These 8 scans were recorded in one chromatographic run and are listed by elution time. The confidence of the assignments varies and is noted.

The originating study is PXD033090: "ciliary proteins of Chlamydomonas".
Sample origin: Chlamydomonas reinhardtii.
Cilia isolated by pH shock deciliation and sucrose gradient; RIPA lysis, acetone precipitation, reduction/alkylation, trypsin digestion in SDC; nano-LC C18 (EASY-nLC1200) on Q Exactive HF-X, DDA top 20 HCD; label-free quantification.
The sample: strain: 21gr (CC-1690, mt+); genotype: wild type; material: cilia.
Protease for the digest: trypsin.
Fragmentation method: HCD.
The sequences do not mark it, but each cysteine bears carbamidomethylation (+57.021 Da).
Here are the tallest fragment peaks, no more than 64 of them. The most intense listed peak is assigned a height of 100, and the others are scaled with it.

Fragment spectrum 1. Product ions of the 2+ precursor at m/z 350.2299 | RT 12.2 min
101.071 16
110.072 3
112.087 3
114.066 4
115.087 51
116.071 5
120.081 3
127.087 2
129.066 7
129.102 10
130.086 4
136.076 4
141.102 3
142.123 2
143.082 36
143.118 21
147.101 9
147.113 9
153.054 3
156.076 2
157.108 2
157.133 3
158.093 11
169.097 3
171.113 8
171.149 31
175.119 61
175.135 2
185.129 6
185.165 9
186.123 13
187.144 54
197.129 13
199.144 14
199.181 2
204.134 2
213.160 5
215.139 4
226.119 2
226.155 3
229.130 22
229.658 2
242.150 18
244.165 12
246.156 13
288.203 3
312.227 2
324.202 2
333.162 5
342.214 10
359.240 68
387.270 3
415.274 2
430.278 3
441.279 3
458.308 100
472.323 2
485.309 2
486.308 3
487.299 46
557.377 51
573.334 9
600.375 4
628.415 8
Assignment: AAVAVLR
How sure: favoured
Competing matches: AVAVALR (outside chance)
Measured neutral mass: 698.445 Da
Peaks accounted for, taking the likeliest candidate:
101.071 16 ?
110.072 3 ?
112.087 3 imm R-NH3
114.066 4 ?
115.087 51 a2
116.071 5 ?
120.081 3 ?
127.087 2 ?
129.066 7 ?
129.102 10 ?
130.086 4 ?
136.076 4 ?
141.102 3 ?
142.123 2 ?
143.082 36 b2
143.118 21 internal AV-CO
147.101 9 ?
147.113 9 ?
153.054 3 ?
156.076 2 ?
157.108 2 y1-H2O
157.133 3 ?
158.093 11 y1-NH3
169.097 3 ?
171.113 8 internal AV
171.149 31 ?
175.119 61 y1
175.135 2 ?
185.129 6 ?
185.165 9 internal VL-CO
186.123 13 ?
187.144 54 ?
197.129 13 ?
199.144 14 ?
199.181 2 ?
204.134 2 ?
213.160 5 internal VL
215.139 4 ?
226.119 2 ?
226.155 3 ?
229.130 22 ?
229.658 2 y4(2+)
242.150 18 b3
244.165 12 ?
246.156 13 ?
288.203 3 y2
312.227 2 ?
324.202 2 ?
333.162 5 ?
342.214 10 ?
359.240 68 ?
387.270 3 y3
415.274 2 ?
430.278 3 ?
441.279 3 y4-NH3
458.308 100 y4
472.323 2 ?
485.309 2 ?
486.308 3 ?
487.299 46 ?
557.377 51 y5
573.334 9 ?
600.375 4 ?
628.415 8 y6

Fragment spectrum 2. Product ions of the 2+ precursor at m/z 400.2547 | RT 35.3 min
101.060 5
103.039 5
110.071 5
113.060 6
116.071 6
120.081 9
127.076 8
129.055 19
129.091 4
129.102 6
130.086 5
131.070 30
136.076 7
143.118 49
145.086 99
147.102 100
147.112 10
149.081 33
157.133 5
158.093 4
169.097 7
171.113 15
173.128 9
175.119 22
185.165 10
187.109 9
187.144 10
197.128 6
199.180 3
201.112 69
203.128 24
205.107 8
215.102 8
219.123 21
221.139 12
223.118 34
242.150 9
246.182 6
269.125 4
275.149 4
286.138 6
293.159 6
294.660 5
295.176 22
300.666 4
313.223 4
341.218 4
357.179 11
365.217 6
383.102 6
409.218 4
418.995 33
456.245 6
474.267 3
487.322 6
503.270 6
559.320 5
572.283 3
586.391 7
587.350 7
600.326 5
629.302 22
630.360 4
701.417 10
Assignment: unassigned
Measured neutral mass: 798.495 Da

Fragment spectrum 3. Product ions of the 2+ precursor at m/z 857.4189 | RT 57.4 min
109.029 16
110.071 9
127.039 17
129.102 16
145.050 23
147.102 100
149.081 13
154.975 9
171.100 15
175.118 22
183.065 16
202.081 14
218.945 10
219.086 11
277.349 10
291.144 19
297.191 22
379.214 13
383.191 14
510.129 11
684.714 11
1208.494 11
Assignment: unassigned
Measured neutral mass: 1712.823 Da

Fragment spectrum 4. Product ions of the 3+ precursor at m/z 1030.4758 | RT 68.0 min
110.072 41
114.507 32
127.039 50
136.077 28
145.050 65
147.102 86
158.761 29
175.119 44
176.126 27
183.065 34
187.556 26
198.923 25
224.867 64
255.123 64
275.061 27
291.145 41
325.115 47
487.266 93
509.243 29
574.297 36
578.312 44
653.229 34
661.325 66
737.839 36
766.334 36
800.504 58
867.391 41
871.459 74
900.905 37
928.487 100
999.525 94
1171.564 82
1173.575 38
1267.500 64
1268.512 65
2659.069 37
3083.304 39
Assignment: SPGGGLHAQASSHTDAGSNWGDAGPLSSPGGTR
How sure: probable
Measured neutral mass: 3088.406 Da | Order not fixed by the main ion series: S1-A16, S18-W20, G21-D22, P25-L26, P29-T32
Peaks accounted for:
110.072 41 imm H
114.507 32 ?
127.039 50 ?
136.077 28 ?
145.050 65 ?
147.102 86 ?
158.761 29 ?
175.119 44 y1
176.126 27 ?
183.065 34 ?
187.556 26 ?
198.923 25 ?
224.867 64 ?
255.123 64 ?
275.061 27 ?
291.145 41 ?
325.115 47 ?
487.266 93 y5
509.243 29 ?
574.297 36 y6
578.312 44 ?
653.229 34 ?
661.325 66 y7
737.839 36 b16(2+)
766.334 36 b17(2+)
800.504 58 ?
867.391 41 ?
871.459 74 y9
900.905 37 ?
928.487 100 y10
999.525 94 y11
1171.564 82 y13
1173.575 38 ?
1267.500 64 ?
1268.512 65 ?
2659.069 37 ?
3083.304 39 ?

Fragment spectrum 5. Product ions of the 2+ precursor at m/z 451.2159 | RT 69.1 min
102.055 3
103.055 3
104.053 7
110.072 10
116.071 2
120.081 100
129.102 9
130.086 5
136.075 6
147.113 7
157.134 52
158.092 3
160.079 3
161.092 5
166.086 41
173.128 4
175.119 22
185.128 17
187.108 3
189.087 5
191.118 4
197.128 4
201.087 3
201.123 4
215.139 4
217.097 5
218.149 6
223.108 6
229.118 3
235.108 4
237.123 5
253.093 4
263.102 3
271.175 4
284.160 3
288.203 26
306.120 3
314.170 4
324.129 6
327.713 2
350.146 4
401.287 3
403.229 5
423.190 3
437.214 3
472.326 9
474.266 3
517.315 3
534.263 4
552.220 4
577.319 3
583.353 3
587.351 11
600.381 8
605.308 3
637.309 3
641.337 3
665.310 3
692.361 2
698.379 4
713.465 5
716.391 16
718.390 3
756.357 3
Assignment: unassigned
Measured neutral mass: 900.417 Da

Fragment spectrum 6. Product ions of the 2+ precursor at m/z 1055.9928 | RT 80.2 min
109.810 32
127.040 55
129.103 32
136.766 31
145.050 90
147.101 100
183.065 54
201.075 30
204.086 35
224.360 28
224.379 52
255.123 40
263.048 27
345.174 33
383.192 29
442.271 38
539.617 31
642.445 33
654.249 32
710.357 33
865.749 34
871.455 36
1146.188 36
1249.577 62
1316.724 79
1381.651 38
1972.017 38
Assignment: none found
Measured neutral mass: 2109.971 Da

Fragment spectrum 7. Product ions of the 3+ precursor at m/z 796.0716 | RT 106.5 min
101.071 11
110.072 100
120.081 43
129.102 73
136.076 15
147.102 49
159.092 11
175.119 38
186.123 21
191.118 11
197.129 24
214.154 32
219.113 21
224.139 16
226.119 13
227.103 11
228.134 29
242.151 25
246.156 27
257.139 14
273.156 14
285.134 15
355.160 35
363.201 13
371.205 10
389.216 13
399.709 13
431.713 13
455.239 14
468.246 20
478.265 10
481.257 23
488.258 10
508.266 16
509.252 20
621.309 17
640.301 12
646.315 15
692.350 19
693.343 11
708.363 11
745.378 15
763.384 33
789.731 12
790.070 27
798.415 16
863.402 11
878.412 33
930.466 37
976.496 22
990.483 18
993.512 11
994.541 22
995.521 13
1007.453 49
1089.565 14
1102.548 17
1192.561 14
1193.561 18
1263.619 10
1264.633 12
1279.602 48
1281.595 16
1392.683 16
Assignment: no peptide assigned
Measured neutral mass: 2385.193 Da

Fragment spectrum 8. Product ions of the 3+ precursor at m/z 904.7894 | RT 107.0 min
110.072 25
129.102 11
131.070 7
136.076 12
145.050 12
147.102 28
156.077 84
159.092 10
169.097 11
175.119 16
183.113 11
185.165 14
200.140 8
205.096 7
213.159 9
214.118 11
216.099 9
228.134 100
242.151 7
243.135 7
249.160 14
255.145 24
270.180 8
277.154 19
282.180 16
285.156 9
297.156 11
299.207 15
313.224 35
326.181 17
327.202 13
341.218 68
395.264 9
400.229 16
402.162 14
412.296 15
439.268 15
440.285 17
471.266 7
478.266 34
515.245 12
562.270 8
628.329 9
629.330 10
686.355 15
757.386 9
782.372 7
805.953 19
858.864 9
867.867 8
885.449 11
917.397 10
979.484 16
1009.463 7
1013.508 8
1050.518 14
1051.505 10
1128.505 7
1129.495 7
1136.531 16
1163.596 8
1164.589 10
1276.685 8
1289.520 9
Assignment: unidentified
Measured neutral mass: 2711.346 Da